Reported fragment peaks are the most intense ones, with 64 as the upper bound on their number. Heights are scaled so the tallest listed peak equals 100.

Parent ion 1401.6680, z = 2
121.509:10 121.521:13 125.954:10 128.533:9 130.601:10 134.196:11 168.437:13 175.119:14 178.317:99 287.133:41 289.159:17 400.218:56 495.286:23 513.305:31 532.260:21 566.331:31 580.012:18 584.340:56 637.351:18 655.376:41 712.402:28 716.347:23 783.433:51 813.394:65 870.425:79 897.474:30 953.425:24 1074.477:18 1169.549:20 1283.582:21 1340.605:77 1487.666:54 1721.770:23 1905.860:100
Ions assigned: y(1) +R at 175.119; y(2) +N at 289.159; y(4) +GW at 532.260; y(6) +PS at 716.347; y(7) +P at 813.394; y(8) +G at 870.425; y(12) at 1169.549; y(14) +GG at 1283.582; y(15) +G at 1340.605; y(16) +F at 1487.666; y(18) +SF at 1721.770; y(20) +PS at 1905.860; y(20)++ at 953.425; y(23)++ +GAN at 1074.477; b(3) +SAQ at 287.133; b(4) +L at 400.218; b(5) +L at 513.305; b(6) +A at 584.340; b(7) +A at 655.376; b(8) +G at 712.402; b(9) +A at 783.433; b(10) +N at 897.474; b(5)-H2O at 495.286; b(6)-H2O at 566.331
Best hit: SAQLLAAGANPSSFFGGGGGGQGPPSGWNR [secure]
Calculated mass: 2801.3270 Da; Precursor mass error: -2.0 ppm; Explained intensity: 82%; Bonds covered: 19 of 29; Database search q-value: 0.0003

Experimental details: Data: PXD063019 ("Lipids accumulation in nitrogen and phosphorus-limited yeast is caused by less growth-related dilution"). Species listed for the study: Yarrowia lipolytica and Rhodotorula toruloides. The sample: strain: IFO0880; material: cells; method: label-free data-dependent acquisition, Orbitrap Fusion Lumos. enzyme=trypsin. Fragment ions were generated by HCD.